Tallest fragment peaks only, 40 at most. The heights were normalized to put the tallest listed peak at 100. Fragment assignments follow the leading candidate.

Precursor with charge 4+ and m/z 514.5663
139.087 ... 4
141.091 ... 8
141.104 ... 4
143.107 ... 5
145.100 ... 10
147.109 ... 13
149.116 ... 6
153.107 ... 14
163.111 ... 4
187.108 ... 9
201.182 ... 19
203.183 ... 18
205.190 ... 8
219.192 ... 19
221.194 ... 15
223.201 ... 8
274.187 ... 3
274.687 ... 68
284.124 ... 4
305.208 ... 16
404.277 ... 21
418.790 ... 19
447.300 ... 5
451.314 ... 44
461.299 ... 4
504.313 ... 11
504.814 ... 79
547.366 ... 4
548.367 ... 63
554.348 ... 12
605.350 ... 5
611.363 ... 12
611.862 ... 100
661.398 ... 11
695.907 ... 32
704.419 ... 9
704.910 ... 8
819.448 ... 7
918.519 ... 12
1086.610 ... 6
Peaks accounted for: 611.862 is b6++; 504.814 is b4++; 274.687 is y2++; 548.367 is y2; 451.314 is y1; 695.907 is b8-H2O++; 404.277 is b1; 418.790 is b2++; 305.208 is cleaved tag; 554.348 is b5++; 661.398 is b7++; 187.108 is internal VS; 704.419 is internal K[iTRAQ8plex]GDV; 704.910 is b8++; 447.300 is b3++; 605.350 is internal K[iTRAQ8plex]GD
Best hit: [iTRAQ8plex]-VK[iTRAQ8plex]GDVDVSVPK[iTRAQ8plex] (99%)
Modifications: an iTRAQ 8-plex tag on the N-terminus, an iTRAQ 8-plex tag on K2 and an iTRAQ 8-plex tag on K11 | Chemical formula: C71[13C]21H159N22[15N]3O26 | Monoisotopic mass: 2054.2504 Da | Mass error: -6.9 ppm | Share of listed intensity explained: 70% | Backbone bonds with an ion: 10 of 10 | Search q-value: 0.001 | Protein match: AHNAK nucleoprotein (AHNAK, A0A452EQJ4) | Organism: Capra hircus | Observed mass: 2054.236 Da | Residues whose order the peaks leave open: none

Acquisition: In terms of species, the sample is from Capra hircus. Recorded for this sample: strain: Anhui white goat; material: ovary; itraq mix: prepubertal and pubertal ovaries. The digestion used trypsin. Measured on Q Exactive HF.